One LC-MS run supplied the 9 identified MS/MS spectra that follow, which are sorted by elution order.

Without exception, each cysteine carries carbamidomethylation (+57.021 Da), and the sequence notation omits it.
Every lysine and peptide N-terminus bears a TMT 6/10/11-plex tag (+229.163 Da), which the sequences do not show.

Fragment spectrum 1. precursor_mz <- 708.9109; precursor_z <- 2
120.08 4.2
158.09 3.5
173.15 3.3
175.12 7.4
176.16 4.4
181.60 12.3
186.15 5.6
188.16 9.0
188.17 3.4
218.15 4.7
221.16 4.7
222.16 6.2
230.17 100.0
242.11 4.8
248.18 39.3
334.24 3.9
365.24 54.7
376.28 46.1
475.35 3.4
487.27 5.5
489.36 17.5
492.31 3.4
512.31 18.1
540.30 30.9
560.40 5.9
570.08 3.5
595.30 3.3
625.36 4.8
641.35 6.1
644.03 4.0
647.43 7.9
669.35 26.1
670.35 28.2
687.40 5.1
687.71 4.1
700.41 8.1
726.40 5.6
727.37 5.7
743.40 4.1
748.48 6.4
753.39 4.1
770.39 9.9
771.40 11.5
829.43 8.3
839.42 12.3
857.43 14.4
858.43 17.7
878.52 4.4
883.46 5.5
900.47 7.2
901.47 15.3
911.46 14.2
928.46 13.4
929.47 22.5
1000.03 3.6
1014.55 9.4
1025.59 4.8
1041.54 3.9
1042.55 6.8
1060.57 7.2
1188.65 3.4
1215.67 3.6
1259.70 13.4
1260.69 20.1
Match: YFETSALK (high)
Peak annotations:
120.08 4.2 (immonium F)
158.09 3.5 (?)
173.15 3.3 (?)
175.12 7.4 (?)
176.16 4.4 (?)
181.60 12.3 (?)
186.15 5.6 (?)
188.16 9.0 (?)
188.17 3.4 (?)
218.15 4.7 (?)
221.16 4.7 (?)
222.16 6.2 (?)
230.17 100.0 (intact tag)
242.11 4.8 (?)
248.18 39.3 (?)
334.24 3.9 (?)
365.24 54.7 (a1)
376.28 46.1 (y1)
475.35 3.4 (?)
487.27 5.5 (?)
489.36 17.5 (y2)
492.31 3.4 (?)
512.31 18.1 (a2)
540.30 30.9 (b2)
560.40 5.9 (y3)
570.08 3.5 (?)
595.30 3.3 (?)
625.36 4.8 (?)
641.35 6.1 (a3)
644.03 4.0 (?)
647.43 7.9 (y4)
669.35 26.1 (b3)
670.35 28.2 (?)
687.40 5.1 (?)
687.71 4.1 (?)
700.41 8.1 (?)
726.40 5.6 (?)
727.37 5.7 (?)
743.40 4.1 (?)
748.48 6.4 (y5)
753.39 4.1 (?)
770.39 9.9 (b4)
771.40 11.5 (?)
829.43 8.3 (a5)
839.42 12.3 (b5-H2O)
857.43 14.4 (b5)
858.43 17.7 (?)
878.52 4.4 (?)
883.46 5.5 (?)
900.47 7.2 (a6)
901.47 15.3 (?)
911.46 14.2 (?)
928.46 13.4 (b6)
929.47 22.5 (?)
1000.03 3.6 (?)
1014.55 9.4 (?)
1025.59 4.8 (?)
1041.54 3.9 (b7)
1042.55 6.8 (?)
1060.57 7.2 (?)
1188.65 3.4 (?)
1215.67 3.6 (?)
1259.70 13.4 (?)
1260.69 20.1 (?)

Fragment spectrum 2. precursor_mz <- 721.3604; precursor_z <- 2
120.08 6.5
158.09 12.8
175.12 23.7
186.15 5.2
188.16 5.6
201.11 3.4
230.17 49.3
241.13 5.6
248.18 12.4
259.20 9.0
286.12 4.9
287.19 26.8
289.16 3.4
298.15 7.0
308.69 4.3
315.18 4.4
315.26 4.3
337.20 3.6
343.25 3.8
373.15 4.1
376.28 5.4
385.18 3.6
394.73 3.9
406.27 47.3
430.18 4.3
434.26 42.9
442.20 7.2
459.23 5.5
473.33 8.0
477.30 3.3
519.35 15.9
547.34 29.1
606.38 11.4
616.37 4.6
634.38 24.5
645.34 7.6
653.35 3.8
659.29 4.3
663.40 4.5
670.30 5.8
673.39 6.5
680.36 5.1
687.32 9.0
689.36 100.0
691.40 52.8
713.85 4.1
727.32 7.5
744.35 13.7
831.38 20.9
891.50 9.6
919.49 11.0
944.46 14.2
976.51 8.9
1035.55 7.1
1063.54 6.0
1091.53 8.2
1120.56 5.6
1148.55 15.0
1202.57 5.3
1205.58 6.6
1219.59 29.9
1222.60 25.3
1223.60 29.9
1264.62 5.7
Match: GFLSGPMGSGM(+15.99)R (high)
Peak annotations:
120.08 6.5 (immonium F)
158.09 12.8 (y1-NH3)
175.12 23.7 (y1)
186.15 5.2 (?)
188.16 5.6 (?)
201.11 3.4 (?)
230.17 49.3 (intact tag)
241.13 5.6 (?)
248.18 12.4 (?)
259.20 9.0 (a1)
286.12 4.9 (int. GPM)
287.19 26.8 (b1)
289.16 3.4 (?)
298.15 7.0 (?)
308.69 4.3 (?)
315.18 4.4 (y3-CH4SO)
315.26 4.3 (?)
337.20 3.6 (?)
343.25 3.8 (?)
373.15 4.1 (int. SGPM)
376.28 5.4 (?)
385.18 3.6 (?)
394.73 3.9 (?)
406.27 47.3 (a2)
430.18 4.3 (int. PMGSG)
434.26 42.9 (b2)
442.20 7.2 (?)
459.23 5.5 (y5-CH4SO)
473.33 8.0 (?)
477.30 3.3 (?)
519.35 15.9 (a3)
547.34 29.1 (b3)
606.38 11.4 (a4)
616.37 4.6 (b4-H2O)
634.38 24.5 (b4)
645.34 7.6 (?)
653.35 3.8 (?)
659.29 4.3 (?)
663.40 4.5 (a5)
670.30 5.8 (?)
673.39 6.5 (b5-H2O)
680.36 5.1 (?)
687.32 9.0 (y7-CH4SO)
689.36 100.0 (parent-CH4SO 2+)
691.40 52.8 (b5)
713.85 4.1 (?)
727.32 7.5 (?)
744.35 13.7 (y8-CH4SO)
831.38 20.9 (y9-CH4SO)
891.50 9.6 (a7)
919.49 11.0 (b7)
944.46 14.2 (y10-CH4SO)
976.51 8.9 (b8)
1035.55 7.1 (a9)
1063.54 6.0 (b9)
1091.53 8.2 (y11-CH4SO)
1120.56 5.6 (b10)
1148.55 15.0 (?)
1202.57 5.3 (?)
1205.58 6.6 (?)
1219.59 29.9 (?)
1222.60 25.3 (?)
1223.60 29.9 (?)
1264.62 5.7 (?)

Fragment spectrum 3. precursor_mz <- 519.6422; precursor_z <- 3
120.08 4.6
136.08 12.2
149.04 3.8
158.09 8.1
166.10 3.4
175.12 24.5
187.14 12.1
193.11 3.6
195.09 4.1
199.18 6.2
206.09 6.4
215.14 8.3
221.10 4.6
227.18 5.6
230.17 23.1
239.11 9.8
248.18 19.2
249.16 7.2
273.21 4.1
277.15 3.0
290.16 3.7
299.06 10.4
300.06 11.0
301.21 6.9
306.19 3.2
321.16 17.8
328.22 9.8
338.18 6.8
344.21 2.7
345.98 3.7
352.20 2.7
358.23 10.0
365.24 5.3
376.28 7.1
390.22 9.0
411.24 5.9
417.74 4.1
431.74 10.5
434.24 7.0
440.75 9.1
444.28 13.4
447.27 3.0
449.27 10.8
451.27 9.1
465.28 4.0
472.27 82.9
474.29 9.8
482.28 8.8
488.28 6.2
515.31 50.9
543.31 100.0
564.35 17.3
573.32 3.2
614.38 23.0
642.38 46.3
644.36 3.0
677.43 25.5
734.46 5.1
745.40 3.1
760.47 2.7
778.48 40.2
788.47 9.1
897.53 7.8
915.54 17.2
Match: AGNAVHTLLLYR (high)
Peak annotations:
120.08 4.6 (?)
136.08 12.2 (immonium Y)
149.04 3.8 (?)
158.09 8.1 (y1-NH3)
166.10 3.4 (?)
175.12 24.5 (y1)
187.14 12.1 (int. TL-CO)
193.11 3.6 (?)
195.09 4.1 (?)
199.18 6.2 (int. LL-CO)
206.09 6.4 (?)
215.14 8.3 (int. TL)
221.10 4.6 (int. HT-H2O)
227.18 5.6 (int. LL)
230.17 23.1 (intact tag)
239.11 9.8 (int. HT)
248.18 19.2 (?)
249.16 7.2 (int. LY-CO)
273.21 4.1 (a1)
277.15 3.0 (int. LY)
290.16 3.7 (?)
299.06 10.4 (?)
300.06 11.0 (?)
301.21 6.9 (b1)
306.19 3.2 (?)
321.16 17.8 (y2-NH3)
328.22 9.8 (int. TLL)
338.18 6.8 (y2)
344.21 2.7 (?)
345.98 3.7 (?)
352.20 2.7 (int. HTL)
358.23 10.0 (b2)
365.24 5.3 (?)
376.28 7.1 (?)
390.22 9.0 (b6 2+)
411.24 5.9 (?)
417.74 4.1 (?)
431.74 10.5 (b7-H2O 2+)
434.24 7.0 (y3-NH3)
440.75 9.1 (b7 2+)
444.28 13.4 (a3)
447.27 3.0 (?)
449.27 10.8 (y7-H2O 2+)
451.27 9.1 (y3)
465.28 4.0 (int. HTLL)
472.27 82.9 (b3)
474.29 9.8 (?)
482.28 8.8 (?)
488.28 6.2 (b8-H2O 2+)
515.31 50.9 (a4)
543.31 100.0 (b4)
564.35 17.3 (y4)
573.32 3.2 (?)
614.38 23.0 (a5)
642.38 46.3 (b5)
644.36 3.0 (?)
677.43 25.5 (y5)
734.46 5.1 (?)
745.40 3.1 (?)
760.47 2.7 (y6-H2O)
778.48 40.2 (y6)
788.47 9.1 (?)
897.53 7.8 (y7-H2O)
915.54 17.2 (y7)

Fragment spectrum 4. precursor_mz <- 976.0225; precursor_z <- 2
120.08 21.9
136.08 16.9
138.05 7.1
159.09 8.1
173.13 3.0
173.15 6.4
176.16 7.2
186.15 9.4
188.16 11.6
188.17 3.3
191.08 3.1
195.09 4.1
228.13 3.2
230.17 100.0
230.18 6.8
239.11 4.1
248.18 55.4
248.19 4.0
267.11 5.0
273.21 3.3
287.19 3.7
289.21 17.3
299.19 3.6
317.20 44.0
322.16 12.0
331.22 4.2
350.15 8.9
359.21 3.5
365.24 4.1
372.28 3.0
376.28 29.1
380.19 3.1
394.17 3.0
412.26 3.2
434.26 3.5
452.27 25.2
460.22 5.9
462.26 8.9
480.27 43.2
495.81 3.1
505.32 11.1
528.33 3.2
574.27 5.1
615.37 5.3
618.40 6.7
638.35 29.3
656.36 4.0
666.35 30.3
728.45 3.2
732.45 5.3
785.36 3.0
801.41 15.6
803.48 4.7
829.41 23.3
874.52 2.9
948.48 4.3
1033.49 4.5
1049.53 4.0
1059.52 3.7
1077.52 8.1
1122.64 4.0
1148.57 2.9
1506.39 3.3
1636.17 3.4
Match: SYWYFTAANLEK (high)
Peak annotations:
120.08 21.9 (immonium F)
136.08 16.9 (immonium Y)
138.05 7.1 (?)
159.09 8.1 (immonium W)
173.13 3.0 (?)
173.15 6.4 (?)
176.16 7.2 (?)
186.15 9.4 (?)
188.16 11.6 (?)
188.17 3.3 (?)
191.08 3.1 (?)
195.09 4.1 (?)
228.13 3.2 (int. NL)
230.17 100.0 (intact tag)
230.18 6.8 (?)
239.11 4.1 (?)
248.18 55.4 (?)
248.19 4.0 (?)
267.11 5.0 (?)
273.21 3.3 (?)
287.19 3.7 (?)
289.21 17.3 (a1)
299.19 3.6 (?)
317.20 44.0 (b1)
322.16 12.0 (int. YW-CO)
331.22 4.2 (?)
350.15 8.9 (int. YW)
359.21 3.5 (?)
365.24 4.1 (?)
372.28 3.0 (?)
376.28 29.1 (y1)
380.19 3.1 (?)
394.17 3.0 (?)
412.26 3.2 (?)
434.26 3.5 (?)
452.27 25.2 (a2)
460.22 5.9 (?)
462.26 8.9 (b2-H2O)
480.27 43.2 (b2)
495.81 3.1 (?)
505.32 11.1 (y2)
528.33 3.2 (?)
574.27 5.1 (?)
615.37 5.3 (?)
618.40 6.7 (y3)
638.35 29.3 (a3)
656.36 4.0 (?)
666.35 30.3 (b3)
728.45 3.2 (?)
732.45 5.3 (y4)
785.36 3.0 (?)
801.41 15.6 (a4)
803.48 4.7 (y5)
829.41 23.3 (b4)
874.52 2.9 (y6)
948.48 4.3 (?)
1033.49 4.5 (?)
1049.53 4.0 (a6)
1059.52 3.7 (b6-H2O)
1077.52 8.1 (b6)
1122.64 4.0 (y8)
1148.57 2.9 (b7)
1506.39 3.3 (?)
1636.17 3.4 (?)

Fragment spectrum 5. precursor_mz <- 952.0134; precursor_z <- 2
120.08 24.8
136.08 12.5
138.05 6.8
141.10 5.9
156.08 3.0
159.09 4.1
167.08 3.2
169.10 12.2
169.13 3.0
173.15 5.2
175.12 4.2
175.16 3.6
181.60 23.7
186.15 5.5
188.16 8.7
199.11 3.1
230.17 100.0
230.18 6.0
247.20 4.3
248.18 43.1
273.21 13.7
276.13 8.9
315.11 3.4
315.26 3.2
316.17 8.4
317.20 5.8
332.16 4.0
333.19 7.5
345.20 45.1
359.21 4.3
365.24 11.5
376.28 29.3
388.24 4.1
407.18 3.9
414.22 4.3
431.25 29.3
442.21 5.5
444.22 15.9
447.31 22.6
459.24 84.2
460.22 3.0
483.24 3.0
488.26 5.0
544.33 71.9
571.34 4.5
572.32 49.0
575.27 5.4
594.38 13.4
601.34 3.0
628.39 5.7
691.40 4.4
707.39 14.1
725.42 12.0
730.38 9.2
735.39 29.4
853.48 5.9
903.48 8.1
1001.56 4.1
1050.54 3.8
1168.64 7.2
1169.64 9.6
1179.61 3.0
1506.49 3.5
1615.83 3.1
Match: DNIYPAFQMFAK (high)
Peak annotations:
120.08 24.8 (immonium F)
136.08 12.5 (immonium Y)
138.05 6.8 (?)
141.10 5.9 (int. PA-CO)
156.08 3.0 (?)
159.09 4.1 (?)
167.08 3.2 (?)
169.10 12.2 (int. PA)
169.13 3.0 (?)
173.15 5.2 (?)
175.12 4.2 (?)
175.16 3.6 (?)
181.60 23.7 (?)
186.15 5.5 (?)
188.16 8.7 (?)
199.11 3.1 (?)
230.17 100.0 (intact tag)
230.18 6.0 (?)
247.20 4.3 (?)
248.18 43.1 (?)
273.21 13.7 (?)
276.13 8.9 (int. FQ)
315.11 3.4 (?)
315.26 3.2 (?)
316.17 8.4 (int. PAF)
317.20 5.8 (a1)
332.16 4.0 (int. YPA)
333.19 7.5 (?)
345.20 45.1 (b1)
359.21 4.3 (?)
365.24 11.5 (?)
376.28 29.3 (y1)
388.24 4.1 (?)
407.18 3.9 (int. FQM)
414.22 4.3 (?)
431.25 29.3 (a2)
442.21 5.5 (b2-NH3)
444.22 15.9 (int. PAFQ)
447.31 22.6 (y2)
459.24 84.2 (b2)
460.22 3.0 (?)
483.24 3.0 (?)
488.26 5.0 (?)
544.33 71.9 (a3)
571.34 4.5 (?)
572.32 49.0 (b3)
575.27 5.4 (int. PAFQM)
594.38 13.4 (y3)
601.34 3.0 (?)
628.39 5.7 (?)
691.40 4.4 (?)
707.39 14.1 (a4)
725.42 12.0 (y4)
730.38 9.2 (?)
735.39 29.4 (b4)
853.48 5.9 (y5)
903.48 8.1 (b6)
1001.56 4.1 (?)
1050.54 3.8 (b7)
1168.64 7.2 (y8)
1169.64 9.6 (y8 13C)
1179.61 3.0 (?)
1506.49 3.5 (?)
1615.83 3.1 (?)

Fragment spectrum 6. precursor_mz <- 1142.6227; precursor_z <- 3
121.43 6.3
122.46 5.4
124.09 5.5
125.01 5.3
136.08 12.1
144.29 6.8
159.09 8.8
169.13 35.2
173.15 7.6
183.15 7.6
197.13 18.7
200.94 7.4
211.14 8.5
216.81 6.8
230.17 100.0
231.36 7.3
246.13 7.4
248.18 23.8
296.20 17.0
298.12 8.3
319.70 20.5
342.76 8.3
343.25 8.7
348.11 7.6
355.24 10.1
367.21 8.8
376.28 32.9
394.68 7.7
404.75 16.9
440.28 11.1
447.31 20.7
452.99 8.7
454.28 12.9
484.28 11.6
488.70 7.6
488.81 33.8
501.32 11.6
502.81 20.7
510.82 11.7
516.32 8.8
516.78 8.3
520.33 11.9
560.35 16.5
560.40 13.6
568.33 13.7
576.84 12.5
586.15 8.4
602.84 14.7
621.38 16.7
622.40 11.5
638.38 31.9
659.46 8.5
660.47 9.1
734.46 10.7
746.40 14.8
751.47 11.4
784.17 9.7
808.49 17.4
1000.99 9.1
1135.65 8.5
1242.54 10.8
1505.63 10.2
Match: LTGHLGPVMCLTVDQISNGQDLIITGSK (fairly high)
Peak annotations:
121.43 6.3 (?)
122.46 5.4 (?)
124.09 5.5 (?)
125.01 5.3 (?)
136.08 12.1 (?)
144.29 6.8 (?)
159.09 8.8 (?)
169.13 35.2 (?)
173.15 7.6 (?)
183.15 7.6 (?)
197.13 18.7 (?)
200.94 7.4 (?)
211.14 8.5 (?)
216.81 6.8 (?)
230.17 100.0 (intact tag)
231.36 7.3 (?)
246.13 7.4 (?)
248.18 23.8 (?)
296.20 17.0 (?)
298.12 8.3 (?)
319.70 20.5 (b4 2+)
342.76 8.3 (?)
343.25 8.7 (b1)
348.11 7.6 (?)
355.24 10.1 (?)
367.21 8.8 (?)
376.28 32.9 (y1)
394.68 7.7 (?)
404.75 16.9 (b6 2+)
440.28 11.1 (?)
447.31 20.7 (?)
452.99 8.7 (?)
454.28 12.9 (?)
484.28 11.6 (?)
488.70 7.6 (?)
488.81 33.8 (?)
501.32 11.6 (b3)
502.81 20.7 (b8 2+)
510.82 11.7 (?)
516.32 8.8 (?)
516.78 8.3 (?)
520.33 11.9 (y3)
560.35 16.5 (?)
560.40 13.6 (?)
568.33 13.7 (b9 2+)
576.84 12.5 (?)
586.15 8.4 (?)
602.84 14.7 (?)
621.38 16.7 (y4)
622.40 11.5 (?)
638.38 31.9 (b4)
659.46 8.5 (?)
660.47 9.1 (?)
734.46 10.7 (y5)
746.40 14.8 (b12-H2O 2+)
751.47 11.4 (b5)
784.17 9.7 (?)
808.49 17.4 (b6)
1000.99 9.1 (?)
1135.65 8.5 (b9)
1242.54 10.8 (?)
1505.63 10.2 (?)

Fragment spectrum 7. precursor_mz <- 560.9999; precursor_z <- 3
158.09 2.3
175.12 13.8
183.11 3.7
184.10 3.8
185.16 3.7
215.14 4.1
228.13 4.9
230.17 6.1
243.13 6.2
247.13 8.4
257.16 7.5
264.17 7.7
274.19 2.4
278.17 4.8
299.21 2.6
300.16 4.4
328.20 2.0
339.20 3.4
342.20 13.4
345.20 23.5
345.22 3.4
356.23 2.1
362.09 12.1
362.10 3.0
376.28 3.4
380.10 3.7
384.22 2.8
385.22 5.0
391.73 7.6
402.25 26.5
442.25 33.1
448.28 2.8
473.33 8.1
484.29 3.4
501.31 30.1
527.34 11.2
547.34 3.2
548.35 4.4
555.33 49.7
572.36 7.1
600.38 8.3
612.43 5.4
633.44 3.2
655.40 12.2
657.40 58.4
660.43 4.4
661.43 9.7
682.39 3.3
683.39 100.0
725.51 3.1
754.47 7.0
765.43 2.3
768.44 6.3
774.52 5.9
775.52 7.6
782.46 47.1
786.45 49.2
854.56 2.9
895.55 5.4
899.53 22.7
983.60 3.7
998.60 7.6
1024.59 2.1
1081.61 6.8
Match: DPLQVLEGVVGAVR (high)
Peak annotations:
158.09 2.3 (y1-NH3)
175.12 13.8 (y1)
183.11 3.7 (?)
184.10 3.8 (?)
185.16 3.7 (?)
215.14 4.1 (int. LE-CO)
228.13 4.9 (int. QV)
230.17 6.1 (intact tag)
243.13 6.2 (int. LE)
247.13 8.4 (?)
257.16 7.5 (y2-NH3)
264.17 7.7 (?)
274.19 2.4 (y2)
278.17 4.8 (?)
299.21 2.6 (?)
300.16 4.4 (int. LEG)
328.20 2.0 (y3-NH3)
339.20 3.4 (int. PLQ)
342.20 13.4 (int. VLE)
345.20 23.5 (b1)
345.22 3.4 (y3)
356.23 2.1 (?)
362.09 12.1 (?)
362.10 3.0 (?)
376.28 3.4 (?)
380.10 3.7 (?)
384.22 2.8 (?)
385.22 5.0 (y4-NH3)
391.73 7.6 (?)
402.25 26.5 (y4)
442.25 33.1 (b2)
448.28 2.8 (?)
473.33 8.1 (?)
484.29 3.4 (y5-NH3)
501.31 30.1 (y5)
527.34 11.2 (a3)
547.34 3.2 (?)
548.35 4.4 (?)
555.33 49.7 (b3)
572.36 7.1 (?)
600.38 8.3 (y6)
612.43 5.4 (?)
633.44 3.2 (?)
655.40 12.2 (a4)
657.40 58.4 (y7)
660.43 4.4 (?)
661.43 9.7 (?)
682.39 3.3 (?)
683.39 100.0 (b4)
725.51 3.1 (?)
754.47 7.0 (a5)
765.43 2.3 (b5-NH3)
768.44 6.3 (y8-H2O)
774.52 5.9 (?)
775.52 7.6 (?)
782.46 47.1 (b5)
786.45 49.2 (y8)
854.56 2.9 (?)
895.55 5.4 (b6)
899.53 22.7 (y9)
983.60 3.7 (?)
998.60 7.6 (y10)
1024.59 2.1 (b7)
1081.61 6.8 (b8)
Likely also present: GIVLLEELLPK (3+, m/z 561.37): 376.28 is y1, 473.33 is y2, 612.43 is b4, 725.51 is b5, 854.56 is b6, 983.60 is b7

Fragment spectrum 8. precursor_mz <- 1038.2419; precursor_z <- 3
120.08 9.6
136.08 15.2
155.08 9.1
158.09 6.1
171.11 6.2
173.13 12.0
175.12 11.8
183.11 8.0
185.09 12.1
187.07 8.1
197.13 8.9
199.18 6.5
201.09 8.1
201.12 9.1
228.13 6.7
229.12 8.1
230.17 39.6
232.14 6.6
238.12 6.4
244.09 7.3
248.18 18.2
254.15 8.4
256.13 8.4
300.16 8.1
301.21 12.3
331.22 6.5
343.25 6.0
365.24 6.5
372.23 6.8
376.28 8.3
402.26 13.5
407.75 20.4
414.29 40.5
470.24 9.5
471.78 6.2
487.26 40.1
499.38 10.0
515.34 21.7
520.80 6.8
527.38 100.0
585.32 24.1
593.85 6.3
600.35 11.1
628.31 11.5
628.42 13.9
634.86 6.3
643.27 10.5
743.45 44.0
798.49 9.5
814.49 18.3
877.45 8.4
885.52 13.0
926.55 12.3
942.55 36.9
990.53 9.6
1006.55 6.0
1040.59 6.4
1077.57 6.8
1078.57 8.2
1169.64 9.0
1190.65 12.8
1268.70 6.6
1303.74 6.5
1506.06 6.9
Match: ALIPSSQNEVELGELLLSLNYLPSAGR (high)
Peak annotations:
120.08 9.6 (?)
136.08 15.2 (immonium Y)
155.08 9.1 (?)
158.09 6.1 (y1-NH3)
171.11 6.2 (int. LG)
173.13 12.0 (int. LS-CO)
175.12 11.8 (y1)
183.11 8.0 (int. LS-H2O)
185.09 12.1 (int. PS)
187.07 8.1 (int. GE)
197.13 8.9 (?)
199.18 6.5 (?)
201.09 8.1 (?)
201.12 9.1 (int. LS)
228.13 6.7 (int. LN)
229.12 8.1 (int. EV)
230.17 39.6 (intact tag)
232.14 6.6 (y2)
238.12 6.4 (int. PSA-H2O)
244.09 7.3 (int. NE)
248.18 18.2 (?)
254.15 8.4 (?)
256.13 8.4 (int. PSA)
300.16 8.1 (int. ELG)
301.21 12.3 (b1)
331.22 6.5 (?)
343.25 6.0 (?)
365.24 6.5 (?)
372.23 6.8 (?)
376.28 8.3 (?)
402.26 13.5 (?)
407.75 20.4 (?)
414.29 40.5 (b2)
470.24 9.5 (y5-NH3)
471.78 6.2 (?)
487.26 40.1 (y5)
499.38 10.0 (a3)
515.34 21.7 (?)
520.80 6.8 (?)
527.38 100.0 (b3)
585.32 24.1 (?)
593.85 6.3 (?)
600.35 11.1 (y6)
628.31 11.5 (?)
628.42 13.9 (?)
634.86 6.3 (?)
643.27 10.5 (int. PSSQNE)
743.45 44.0 (?)
798.49 9.5 (b6)
814.49 18.3 (?)
877.45 8.4 (y8)
885.52 13.0 (?)
926.55 12.3 (b7)
942.55 36.9 (?)
990.53 9.6 (y9)
1006.55 6.0 (?)
1040.59 6.4 (b8)
1077.57 6.8 (y10)
1078.57 8.2 (y10 13C)
1169.64 9.0 (b9)
1190.65 12.8 (y11)
1268.70 6.6 (b10)
1303.74 6.5 (y12)
1506.06 6.9 (?)

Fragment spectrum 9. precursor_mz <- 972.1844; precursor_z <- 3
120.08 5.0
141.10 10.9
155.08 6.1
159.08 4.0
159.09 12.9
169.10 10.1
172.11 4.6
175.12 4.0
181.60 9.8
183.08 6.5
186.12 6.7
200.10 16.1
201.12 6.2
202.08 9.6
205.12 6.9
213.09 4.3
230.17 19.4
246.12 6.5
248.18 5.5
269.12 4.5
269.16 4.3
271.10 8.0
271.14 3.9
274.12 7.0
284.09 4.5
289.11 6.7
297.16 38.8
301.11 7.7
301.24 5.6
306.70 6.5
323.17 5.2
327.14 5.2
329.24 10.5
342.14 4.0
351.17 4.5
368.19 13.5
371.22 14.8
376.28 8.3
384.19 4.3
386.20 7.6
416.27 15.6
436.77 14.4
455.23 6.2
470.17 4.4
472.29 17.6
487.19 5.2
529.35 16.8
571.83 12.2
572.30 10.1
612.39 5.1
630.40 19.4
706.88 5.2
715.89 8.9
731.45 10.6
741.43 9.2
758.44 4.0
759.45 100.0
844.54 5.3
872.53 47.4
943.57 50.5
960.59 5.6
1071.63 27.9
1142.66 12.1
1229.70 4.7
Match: VSITELAQASNSLISWGQDLPAQASV (fairly high)
Peak annotations:
120.08 5.0 (?)
141.10 10.9 (int. PA-CO)
155.08 6.1 (?)
159.08 4.0 (int. AS)
159.09 12.9 (immonium W)
169.10 10.1 (int. PA)
172.11 4.6 (int. AQ-CO)
175.12 4.0 (?)
181.60 9.8 (?)
183.08 6.5 (?)
186.12 6.7 (?)
200.10 16.1 (int. AQ)
201.12 6.2 (int. SI)
202.08 9.6 (int. SN)
205.12 6.9 (y2)
213.09 4.3 (?)
230.17 19.4 (intact tag)
246.12 6.5 (int. SW-CO)
248.18 5.5 (?)
269.12 4.5 (?)
269.16 4.3 (?)
271.10 8.0 (int. SNS-H2O)
271.14 3.9 (int. AQA)
274.12 7.0 (int. SW)
284.09 4.5 (?)
289.11 6.7 (int. SNS)
297.16 38.8 (int. PAQ)
301.11 7.7 (int. GQD)
301.24 5.6 (a1)
306.70 6.5 (?)
323.17 5.2 (?)
327.14 5.2 (?)
329.24 10.5 (b1)
342.14 4.0 (?)
351.17 4.5 (?)
368.19 13.5 (int. PAQA)
371.22 14.8 (?)
376.28 8.3 (?)
384.19 4.3 (?)
386.20 7.6 (y4-H2O)
416.27 15.6 (b2)
436.77 14.4 (?)
455.23 6.2 (int. PAQAS)
470.17 4.4 (?)
472.29 17.6 (?)
487.19 5.2 (int. WGQD)
529.35 16.8 (b3)
571.83 12.2 (?)
572.30 10.1 (y6)
612.39 5.1 (b4-H2O)
630.40 19.4 (b4)
706.88 5.2 (?)
715.89 8.9 (?)
731.45 10.6 (a5)
741.43 9.2 (b5-H2O)
758.44 4.0 (?)
759.45 100.0 (b5)
844.54 5.3 (a6)
872.53 47.4 (b6)
943.57 50.5 (b7)
960.59 5.6 (?)
1071.63 27.9 (b8)
1142.66 12.1 (b9)
1229.70 4.7 (b10)

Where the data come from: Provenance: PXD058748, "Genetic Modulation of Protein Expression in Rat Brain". Species: Rattus norvegicus. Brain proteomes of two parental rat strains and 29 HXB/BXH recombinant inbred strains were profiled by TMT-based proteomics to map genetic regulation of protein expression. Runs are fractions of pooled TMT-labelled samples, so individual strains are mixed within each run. Sample details: material: whole brain. The digestion used trypsin. MS instrument: Orbitrap Fusion | fragmentation: HCD.